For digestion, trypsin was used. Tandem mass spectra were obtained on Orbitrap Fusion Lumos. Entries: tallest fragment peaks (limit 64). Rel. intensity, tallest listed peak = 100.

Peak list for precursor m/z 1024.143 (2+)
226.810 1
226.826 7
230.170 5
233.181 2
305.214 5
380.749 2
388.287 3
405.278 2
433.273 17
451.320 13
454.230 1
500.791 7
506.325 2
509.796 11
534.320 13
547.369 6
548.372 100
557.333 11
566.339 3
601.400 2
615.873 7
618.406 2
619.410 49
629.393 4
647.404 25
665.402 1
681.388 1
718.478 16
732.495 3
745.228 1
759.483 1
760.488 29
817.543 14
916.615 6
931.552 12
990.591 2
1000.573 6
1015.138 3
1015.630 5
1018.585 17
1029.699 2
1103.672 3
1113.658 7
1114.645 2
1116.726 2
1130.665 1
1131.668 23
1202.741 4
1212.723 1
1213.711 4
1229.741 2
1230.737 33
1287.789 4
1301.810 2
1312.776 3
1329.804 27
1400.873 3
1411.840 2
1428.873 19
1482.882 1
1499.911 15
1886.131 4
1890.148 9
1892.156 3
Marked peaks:
| m/z | ion |
|---|---|
| 548.37 | y2 |
| 619.41 | y3 |
| 1230.74 | b9 |
| 760.49 | b4 |
| 1329.80 | b10 |
| 647.40 | b3 |
| 1131.67 | b8 |
| 1428.87 | b11 |
| 433.27 | b1 |
| 1018.59 | b7 |
| 718.48 | y4 |
| 1499.91 | b12 |
| 817.54 | y5 |
| 534.32 | b2 |
| 451.32 | y1 |
| 931.55 | b6 |
| 1113.66 | b8-H2O |
| 916.62 | y6 |
| 1000.57 | b7-H2O |
| 1015.63 | prec-NH3^2 |
| 305.21 | cleaved tag |
| 1287.79 | y10 |
| 1213.71 | b9-NH3 |
| 629.39 | b3-H2O |
| 1202.74 | a9 |
| 1312.78 | b10-NH3 |
| 1015.14 | prec-H2O^2 |
| 1400.87 | y11 |
| 732.50 | a4 |
| 1103.67 | a8 |
| 1114.65 | b8-NH3 |
| 1116.73 | y8 |
| 405.28 | a1 |
| 990.59 | a7 |
| 1411.84 | b11-NH3 |
| 506.33 | a2 |
| 1029.70 | y7 |
| 601.40 | y3-H2O |
| 1301.81 | a10 |
| 1482.88 | b12-NH3 |
| 1212.72 | b9-H2O |
Sequences that fit:
1. [TMTpro]-QTLLGNSLVVVAPK[TMTpro], 99%
Chemical formula: C81[13C]14H165N19[15N]4O25; Intensity explained: 84%; Backbone bonds with an ion: 12 of 13; Residues the ladder does not order: G5-N6